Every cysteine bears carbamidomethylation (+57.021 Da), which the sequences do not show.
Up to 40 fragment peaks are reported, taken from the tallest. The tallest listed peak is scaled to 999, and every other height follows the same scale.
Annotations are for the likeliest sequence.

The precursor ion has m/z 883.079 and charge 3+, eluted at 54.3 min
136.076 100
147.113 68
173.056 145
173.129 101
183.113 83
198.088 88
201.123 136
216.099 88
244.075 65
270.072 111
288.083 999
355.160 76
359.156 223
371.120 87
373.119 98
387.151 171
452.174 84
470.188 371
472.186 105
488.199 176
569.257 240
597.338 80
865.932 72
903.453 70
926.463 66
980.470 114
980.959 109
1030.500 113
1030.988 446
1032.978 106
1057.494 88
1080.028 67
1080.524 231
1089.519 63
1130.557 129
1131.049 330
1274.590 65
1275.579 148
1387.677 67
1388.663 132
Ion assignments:
288.083	b3
1030.988	y19^2
470.188	b5-H2O
1131.049	y21^2
569.257	b6-H2O
1080.524	y20^2
359.156	a4
488.199	b5
387.151	b4
1275.579	y11
173.056	b2
201.123	y2-NH3
1388.663	y12
980.470	y18^2
270.072	b3-H2O
216.099	internal-TN
1057.494	y9
198.088	internal-TN-H2O
597.338	y5
865.932	y16^2
147.113	y1
926.463	y8
Matches: {"DGDVTVTNDGATILSMMDVDHQ(deam)IAK": "almost certain, 99%"}
Molecular formula: C109H179N29O43S2
Intensity explained: 74%
Protein: T-complex protein 1 subunit epsilon (CCT5, P48643)
Organism: Homo sapiens
Neutral mass: 2646.215 Da

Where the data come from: Sample origin: Homo sapiens. Enzyme: trypsin. Fragmentation was carried out by HCD.